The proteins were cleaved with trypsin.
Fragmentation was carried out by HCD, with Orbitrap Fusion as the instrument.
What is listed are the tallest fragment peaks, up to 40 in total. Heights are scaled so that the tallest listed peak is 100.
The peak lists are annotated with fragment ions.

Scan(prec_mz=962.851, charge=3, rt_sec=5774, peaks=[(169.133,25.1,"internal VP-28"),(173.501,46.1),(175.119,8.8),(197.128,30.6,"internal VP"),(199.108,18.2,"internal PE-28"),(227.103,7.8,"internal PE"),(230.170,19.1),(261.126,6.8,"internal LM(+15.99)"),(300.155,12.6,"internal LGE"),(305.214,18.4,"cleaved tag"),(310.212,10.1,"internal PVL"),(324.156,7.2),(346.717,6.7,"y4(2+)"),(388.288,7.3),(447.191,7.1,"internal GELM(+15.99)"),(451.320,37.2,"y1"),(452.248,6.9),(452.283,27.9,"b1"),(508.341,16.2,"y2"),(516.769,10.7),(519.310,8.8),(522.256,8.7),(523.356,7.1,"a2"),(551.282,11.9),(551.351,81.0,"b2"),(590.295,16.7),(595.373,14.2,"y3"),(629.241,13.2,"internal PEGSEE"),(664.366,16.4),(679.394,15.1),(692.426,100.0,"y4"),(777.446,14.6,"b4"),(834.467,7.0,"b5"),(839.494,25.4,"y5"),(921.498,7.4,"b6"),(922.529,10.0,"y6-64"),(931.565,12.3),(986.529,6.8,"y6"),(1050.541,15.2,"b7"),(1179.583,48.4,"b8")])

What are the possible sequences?
(+304.21)-FVPEGSEEPVLLGELM(+15.99)FPSGK(+304.21) 0.99

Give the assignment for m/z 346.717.
The peak at m/z 346.717 is assigned to y4(2+), which represents the last 4 residues (PSGK), charge 2+.

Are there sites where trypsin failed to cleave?
No missed cleavages.

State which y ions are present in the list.
y1, y2, y3, y4, y5 and y6.